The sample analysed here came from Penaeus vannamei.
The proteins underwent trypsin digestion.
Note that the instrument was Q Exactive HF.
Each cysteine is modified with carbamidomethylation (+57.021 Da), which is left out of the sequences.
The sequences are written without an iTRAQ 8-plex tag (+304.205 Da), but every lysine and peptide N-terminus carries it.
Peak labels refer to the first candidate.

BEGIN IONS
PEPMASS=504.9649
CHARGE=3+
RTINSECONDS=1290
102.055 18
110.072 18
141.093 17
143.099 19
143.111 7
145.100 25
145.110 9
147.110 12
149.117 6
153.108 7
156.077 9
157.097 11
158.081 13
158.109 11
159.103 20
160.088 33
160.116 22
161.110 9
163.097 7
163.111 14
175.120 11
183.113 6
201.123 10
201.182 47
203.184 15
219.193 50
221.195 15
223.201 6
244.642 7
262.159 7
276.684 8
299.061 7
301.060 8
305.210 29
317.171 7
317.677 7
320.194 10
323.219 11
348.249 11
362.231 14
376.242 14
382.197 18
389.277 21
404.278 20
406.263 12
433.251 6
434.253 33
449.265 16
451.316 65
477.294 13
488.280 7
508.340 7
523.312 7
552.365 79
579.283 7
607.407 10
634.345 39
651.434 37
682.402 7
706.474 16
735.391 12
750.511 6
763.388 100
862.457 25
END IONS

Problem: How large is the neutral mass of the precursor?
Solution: It is 1511.873 Da, since (m/z − 1.00728) × 3 gives that value.

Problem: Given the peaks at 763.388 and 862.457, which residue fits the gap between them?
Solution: Measured gap 99.069 versus residue mass 99.068: a match to valine (V).

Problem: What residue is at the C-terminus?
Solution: Lysine, written K.

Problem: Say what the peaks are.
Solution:
y1 +K 451.316
y2 +T 552.365
y2^2 276.684
y3 +V 651.434
b1 +G 362.231
b2 +S 449.265
b4 +GQ 634.345
b5 +E 763.388
b6 +V 862.457
b3-18 488.280
a5 735.391
Imm-E 102.055
cleaved tag 305.210

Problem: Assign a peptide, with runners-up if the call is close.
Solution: GSGQEVVTK
Conf.: secure, 99%